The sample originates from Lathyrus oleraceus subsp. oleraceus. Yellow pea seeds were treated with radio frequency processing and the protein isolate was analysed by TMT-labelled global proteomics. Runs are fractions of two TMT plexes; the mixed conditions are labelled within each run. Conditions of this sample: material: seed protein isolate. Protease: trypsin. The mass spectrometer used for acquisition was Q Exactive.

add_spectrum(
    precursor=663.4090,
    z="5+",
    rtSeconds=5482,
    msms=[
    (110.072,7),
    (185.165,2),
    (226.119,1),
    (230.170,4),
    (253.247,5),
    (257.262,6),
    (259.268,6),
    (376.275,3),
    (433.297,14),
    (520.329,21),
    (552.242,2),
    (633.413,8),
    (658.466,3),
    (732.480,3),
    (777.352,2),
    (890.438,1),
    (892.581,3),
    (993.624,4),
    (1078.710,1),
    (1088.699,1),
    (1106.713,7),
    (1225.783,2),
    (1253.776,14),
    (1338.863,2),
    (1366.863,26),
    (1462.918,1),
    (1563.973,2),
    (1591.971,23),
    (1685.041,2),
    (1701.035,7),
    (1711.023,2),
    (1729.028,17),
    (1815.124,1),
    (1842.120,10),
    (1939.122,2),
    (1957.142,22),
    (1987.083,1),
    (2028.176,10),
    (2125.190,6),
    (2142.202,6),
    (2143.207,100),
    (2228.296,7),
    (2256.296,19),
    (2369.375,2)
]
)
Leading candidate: [TMT6plex]-AK[TMT6plex]PHTIFLPQHIDADLILVVLSGK[TMT6plex] (prob. 99%)
Theoretical neutral mass: 3311.9942 Da; Precursor error: +4.3 ppm; Matched intensity: 91%; Backbone bonds with an ion: 19 of 23; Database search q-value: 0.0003; Order not shown by the fragments: A1-K2, P3-H4, P9-Q10, L18-V19
Peaks accounted for:
  110.072 imm H
  226.119 internal PQ
  230.170 intact tag
  376.275 y1+
  433.297 y2+
  520.329 y3+
  633.413 y4+
  658.466 b2+
  732.480 y5+
  892.581 b4+
  993.624 b5+
  1078.710 a6+
  1088.699 b6-H2O+
  1106.713 b6+
  1225.783 a7+
  1253.776 b7+
  1338.863 y11-H2O+
  1366.863 b8+
  1563.973 a10+
  1591.971 b10+
  1701.035 a11+
  1711.023 b11-H2O+
  1729.028 b11+
  1842.120 b12+
  1939.122 b13-H2O+
  1957.142 b13+
  2028.176 b14+
  2125.190 b15-H2O+
  2143.207 b15+
  2228.296 a16+
  2256.296 b16+
  2369.375 b17+